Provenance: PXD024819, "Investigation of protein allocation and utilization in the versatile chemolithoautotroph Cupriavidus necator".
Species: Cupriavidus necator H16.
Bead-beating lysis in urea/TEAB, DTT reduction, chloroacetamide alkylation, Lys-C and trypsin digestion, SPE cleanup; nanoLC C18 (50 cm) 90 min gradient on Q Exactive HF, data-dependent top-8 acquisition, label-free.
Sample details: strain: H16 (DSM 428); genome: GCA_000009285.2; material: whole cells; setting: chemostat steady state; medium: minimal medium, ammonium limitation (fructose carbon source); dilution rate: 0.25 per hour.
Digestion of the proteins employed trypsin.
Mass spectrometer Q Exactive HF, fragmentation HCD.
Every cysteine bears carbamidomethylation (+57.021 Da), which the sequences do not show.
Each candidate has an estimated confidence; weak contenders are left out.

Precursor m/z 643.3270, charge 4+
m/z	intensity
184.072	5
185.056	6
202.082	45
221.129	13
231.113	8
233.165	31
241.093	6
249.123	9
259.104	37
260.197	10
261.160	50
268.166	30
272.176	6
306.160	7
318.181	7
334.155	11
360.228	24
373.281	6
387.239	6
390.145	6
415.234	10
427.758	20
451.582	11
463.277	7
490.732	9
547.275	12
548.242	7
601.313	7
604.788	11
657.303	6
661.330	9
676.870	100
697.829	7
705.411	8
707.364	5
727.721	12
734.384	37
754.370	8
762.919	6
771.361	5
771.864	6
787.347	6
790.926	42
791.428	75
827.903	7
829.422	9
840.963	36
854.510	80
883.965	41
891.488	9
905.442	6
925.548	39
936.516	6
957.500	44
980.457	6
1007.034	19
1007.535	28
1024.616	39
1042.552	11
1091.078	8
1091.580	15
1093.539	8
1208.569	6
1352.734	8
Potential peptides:
  NSGMPAVFWLDPYRPHEAELIK, almost certain, 99%
PTMs: none
Molecular formula: C119H176N30O32S
Calculated monoisotopic mass: 2569.2788 Da
Error: +0.1 ppm
Share of listed intensity explained: 56%
Bond coverage: 13 of 21
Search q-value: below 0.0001
Protein's organism: Cupriavidus necator
Observed mass: 2569.279 Da
Residues the ladder does not order: N1-S2, P12-R14, P15-E19, I21-K22
Peak assignments:
676.870,y_11²⁺
791.428,y_13²⁺+i
202.082,b_2
957.500,y_15²⁺
790.926,y_13²⁺
883.965,y_14²⁺
734.384,y_12²⁺
259.104,b_3
268.166,internal PAV
1007.535,y_16²⁺+i
1007.034,y_16²⁺
1091.580,y_18²⁺+i
727.721,y_18³⁺
334.155,internal FW
1042.552,y_17²⁺
451.582,y_11³⁺
260.197,y_2
415.234,internal PAVF
1091.078,y_18²⁺
1352.734,y_11
306.160,internal FW-CO
601.313,internal PAVFW
318.181,internal AVF
185.056,b_2-NH3
373.281,y_3
390.145,b_4
936.516,y_8
787.347,b_8-NH3
657.303,b_7
241.093,b_3-H2O
184.072,b_2-H2O
Apparently also in the isolation window: IFVAPIEQVIR/2 at m/z 642.89, with b_2 261.160, b_3 360.228, y_7 854.510, y_8 925.548, y_9 1024.616